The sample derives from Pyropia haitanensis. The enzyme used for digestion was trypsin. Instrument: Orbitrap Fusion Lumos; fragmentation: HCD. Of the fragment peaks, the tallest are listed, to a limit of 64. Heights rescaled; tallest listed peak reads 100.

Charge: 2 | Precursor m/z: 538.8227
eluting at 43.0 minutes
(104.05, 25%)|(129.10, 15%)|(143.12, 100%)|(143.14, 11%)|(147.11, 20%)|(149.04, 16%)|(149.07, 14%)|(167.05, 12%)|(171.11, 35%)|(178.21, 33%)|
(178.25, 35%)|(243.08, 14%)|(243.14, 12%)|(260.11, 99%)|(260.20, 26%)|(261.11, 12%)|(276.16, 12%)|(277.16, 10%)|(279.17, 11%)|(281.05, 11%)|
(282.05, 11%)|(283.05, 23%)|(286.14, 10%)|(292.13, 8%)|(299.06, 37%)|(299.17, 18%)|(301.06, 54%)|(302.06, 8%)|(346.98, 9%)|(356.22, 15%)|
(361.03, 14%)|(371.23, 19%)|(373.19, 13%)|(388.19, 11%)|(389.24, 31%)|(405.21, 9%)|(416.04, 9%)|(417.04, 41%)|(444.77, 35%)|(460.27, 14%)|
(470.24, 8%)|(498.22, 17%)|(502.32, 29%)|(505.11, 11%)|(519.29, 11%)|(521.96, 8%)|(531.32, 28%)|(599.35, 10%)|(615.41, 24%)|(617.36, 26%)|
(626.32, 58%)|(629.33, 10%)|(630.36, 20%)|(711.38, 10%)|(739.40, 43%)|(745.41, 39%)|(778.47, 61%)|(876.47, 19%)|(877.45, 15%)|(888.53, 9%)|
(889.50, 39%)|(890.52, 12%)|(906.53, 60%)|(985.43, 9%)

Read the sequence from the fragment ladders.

The precursor ion at m/z 538.8227 carries charge 2+, so its neutral mass is 1075.631 Da.

y ladder as read from the C-terminus, with water plus a proton (19.018) as the base:
y1 147.11: +128.09 = K
y2 260.20: +113.09 = L/I
y3 389.24: +129.04 = E
y4 502.32: +113.08 = L/I
y5 615.41: +113.09 = L/I
y6 778.47: +163.06 = Y
y7 906.53: +128.06 = Q
Last y ion to whole peptide (MH+): 170.11 = tentatively A + V, or G + L/I, order unknown

The b ions, taken from the N-terminus, build up from a proton (1.007):
b2 171.11: +170.10 = tentatively A + V, or G + L/I, order unknown
b3 299.17: +128.06 = Q

Sequence with mass gaps: {170.10}QYLLELK. L = Leu or Ile.

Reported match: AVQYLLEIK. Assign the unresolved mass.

AV weighs 170.106, for the gap of 170.10.
Peptide mass: 1075.628 Da (calculated).

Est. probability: 99%
Fragment assignments: y1 147.11 | y2 260.20 | y3 389.24 | y4 502.32 | y5 615.41 | y6 778.47 | y7 906.53 | b2 171.11 | b3 299.17 | y1-H2O 129.10 | y3-H2O 371.23 | y7-H2O 888.53 | y7-NH3 889.50 | y7-H2O 2+ 444.77 | a2 143.12 | int QYL 405.21